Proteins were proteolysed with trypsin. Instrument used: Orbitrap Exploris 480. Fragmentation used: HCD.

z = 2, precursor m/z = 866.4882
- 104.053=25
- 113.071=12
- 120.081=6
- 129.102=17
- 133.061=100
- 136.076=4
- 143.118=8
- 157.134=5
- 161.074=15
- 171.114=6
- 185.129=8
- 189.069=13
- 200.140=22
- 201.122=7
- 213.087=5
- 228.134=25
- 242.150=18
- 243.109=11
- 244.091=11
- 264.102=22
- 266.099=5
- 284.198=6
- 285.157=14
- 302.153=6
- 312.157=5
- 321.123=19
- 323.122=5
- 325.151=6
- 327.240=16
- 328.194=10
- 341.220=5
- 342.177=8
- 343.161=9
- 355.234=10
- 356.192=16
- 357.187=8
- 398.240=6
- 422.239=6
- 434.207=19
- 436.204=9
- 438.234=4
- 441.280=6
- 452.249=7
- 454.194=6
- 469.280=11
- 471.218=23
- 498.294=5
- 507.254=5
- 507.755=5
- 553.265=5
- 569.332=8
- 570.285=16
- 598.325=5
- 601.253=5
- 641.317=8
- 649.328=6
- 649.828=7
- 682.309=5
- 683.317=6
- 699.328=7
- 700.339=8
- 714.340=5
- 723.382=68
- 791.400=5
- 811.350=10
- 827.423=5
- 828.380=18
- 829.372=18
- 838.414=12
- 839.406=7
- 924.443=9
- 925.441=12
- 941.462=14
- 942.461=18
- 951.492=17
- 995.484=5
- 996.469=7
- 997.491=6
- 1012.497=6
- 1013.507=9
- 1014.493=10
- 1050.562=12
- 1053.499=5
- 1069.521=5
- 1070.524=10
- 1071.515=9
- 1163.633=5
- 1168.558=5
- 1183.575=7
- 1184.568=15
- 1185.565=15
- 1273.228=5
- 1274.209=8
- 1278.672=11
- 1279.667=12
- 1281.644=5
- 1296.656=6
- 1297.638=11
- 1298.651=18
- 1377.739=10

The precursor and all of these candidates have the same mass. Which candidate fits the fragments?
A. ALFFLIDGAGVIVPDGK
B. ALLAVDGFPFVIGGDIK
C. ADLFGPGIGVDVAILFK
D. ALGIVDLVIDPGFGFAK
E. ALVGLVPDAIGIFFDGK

Option D. For the b and y ions, the match counts are 1 for A, 1 for B, 0 for C, 11 for D and 4 for E.

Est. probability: 0.99
Fragment ions: 120.08 immonium F | 129.10 y_1-H2O | 157.13 a_2 | 185.13 b_2 | 200.14 y_2-H2O | 201.12 y_2-NH3 | 242.15 b_3 | 327.24 a_4 | 355.23 b_4 | 422.24 y_4 | 569.33 b_6 | 723.38 y_7 | 838.41 y_8 | 951.49 y_9 | 1050.56 y_10 | 1278.67 y_12 | 1279.67 y_12 isotope | 1377.74 y_13